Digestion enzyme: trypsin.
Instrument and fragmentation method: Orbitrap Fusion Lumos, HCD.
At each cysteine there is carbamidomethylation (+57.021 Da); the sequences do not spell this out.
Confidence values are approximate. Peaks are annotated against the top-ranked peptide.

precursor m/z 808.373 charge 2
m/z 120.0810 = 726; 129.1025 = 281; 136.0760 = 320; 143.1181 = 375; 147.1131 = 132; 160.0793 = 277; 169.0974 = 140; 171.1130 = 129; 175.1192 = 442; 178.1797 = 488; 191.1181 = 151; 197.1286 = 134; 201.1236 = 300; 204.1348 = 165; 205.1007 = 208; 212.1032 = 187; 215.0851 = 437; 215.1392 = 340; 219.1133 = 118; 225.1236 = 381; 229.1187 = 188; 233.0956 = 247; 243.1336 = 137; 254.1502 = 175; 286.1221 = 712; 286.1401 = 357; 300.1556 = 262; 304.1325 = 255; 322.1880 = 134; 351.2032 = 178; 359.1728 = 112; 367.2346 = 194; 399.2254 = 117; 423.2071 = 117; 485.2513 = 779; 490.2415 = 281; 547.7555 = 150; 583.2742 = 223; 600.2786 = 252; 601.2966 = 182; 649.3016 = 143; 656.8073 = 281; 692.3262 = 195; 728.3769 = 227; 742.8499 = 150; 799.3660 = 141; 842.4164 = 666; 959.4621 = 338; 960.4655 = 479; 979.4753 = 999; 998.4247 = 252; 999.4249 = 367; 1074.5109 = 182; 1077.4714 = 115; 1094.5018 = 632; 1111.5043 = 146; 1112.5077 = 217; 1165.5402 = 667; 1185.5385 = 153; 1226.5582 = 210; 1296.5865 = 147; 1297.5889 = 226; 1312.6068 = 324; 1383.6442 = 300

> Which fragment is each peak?
120.0810 = immonium F; 136.0760 = immonium Y; 175.1192 = y1; 191.1181 = internal-AF-28; 205.1007 = a2; 215.0851 = b2-18; 219.1133 = internal-AF; 233.0956 = b2; 286.1221 = b3-18; 304.1325 = b3; 322.1880 = y2; 485.2513 = y3; 490.2415 = y7^2; 547.7555 = y8^2; 583.2742 = y9^2; 600.2786 = y4; 656.8073 = y10^2; 692.3262 = y11^2; 728.3769 = y5; 742.8499 = y12^2; 799.3660 = precursor-18^2; 842.4164 = y6; 979.4753 = y7; 1077.4714 = y8-17; 1094.5018 = y8; 1165.5402 = y9; 1312.6068 = y10; 1383.6442 = y11

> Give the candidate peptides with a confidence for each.
MTAFADHNKDYFR
Posterior probability: 0.99

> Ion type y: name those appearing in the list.
y1, y2, y3, y4, y5, y6, y7, y8, y9, y10, y11 and y12.